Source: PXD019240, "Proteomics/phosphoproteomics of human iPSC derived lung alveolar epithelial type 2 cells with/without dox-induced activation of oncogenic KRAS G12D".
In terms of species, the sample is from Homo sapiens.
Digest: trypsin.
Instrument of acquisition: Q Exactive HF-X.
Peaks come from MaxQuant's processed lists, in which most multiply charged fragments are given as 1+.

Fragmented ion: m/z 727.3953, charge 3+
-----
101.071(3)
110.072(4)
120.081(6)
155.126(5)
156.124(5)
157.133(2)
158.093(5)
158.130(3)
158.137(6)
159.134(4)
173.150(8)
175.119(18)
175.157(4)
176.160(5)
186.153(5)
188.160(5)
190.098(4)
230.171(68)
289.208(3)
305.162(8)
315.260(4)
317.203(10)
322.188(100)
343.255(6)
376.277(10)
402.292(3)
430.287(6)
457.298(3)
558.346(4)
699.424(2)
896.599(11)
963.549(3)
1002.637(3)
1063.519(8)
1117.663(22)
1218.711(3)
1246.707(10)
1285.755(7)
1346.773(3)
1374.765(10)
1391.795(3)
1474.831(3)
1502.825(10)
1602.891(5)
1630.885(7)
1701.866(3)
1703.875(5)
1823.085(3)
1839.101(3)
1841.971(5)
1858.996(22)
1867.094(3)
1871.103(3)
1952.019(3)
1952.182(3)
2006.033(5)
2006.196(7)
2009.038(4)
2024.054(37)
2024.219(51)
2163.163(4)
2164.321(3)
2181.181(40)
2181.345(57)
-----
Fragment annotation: 175.119 [y1], 322.188 [y2], 1063.519 [y8], 317.203 [b1], 430.287 [b2], 558.346 [b3], 1002.637 [b5], 1117.663 [b6], 1246.707 [b7], 1374.765 [b8], 1502.825 [b9], 1630.885 [b10], 1858.996 [b12], 158.093 [y1-NH3], 305.162 [y2-NH3], 1841.971 [b12-NH3], 289.208 [a1], 402.292 [a2], 1218.711 [a7], 1346.773 [a8], 1474.831 [a9], 1602.891 [a10], 101.071 [immonium Q], 120.081 [immonium F], 230.171 [intact tag]
Top candidate: [TMT6plex]-SLQSK[TMT6plex]DEQQQLDFR
Confidence: secure
Modified residues: a TMT 6/10/11-plex tag on the N-terminus and a TMT 6/10/11-plex tag on K5; Chemical formula: C88[13C]8H156N24[15N]2O31; Calculated monoisotopic mass: 2179.1639 Da; Matched intensity: 50%; Bonds covered: 11 of 13; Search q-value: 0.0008; From protein: Inactive tyrosine-protein kinase 7 (PTK7, Q13308); Protein positions: 831-844; Species: Homo sapiens; Neutral mass: 2179.164 Da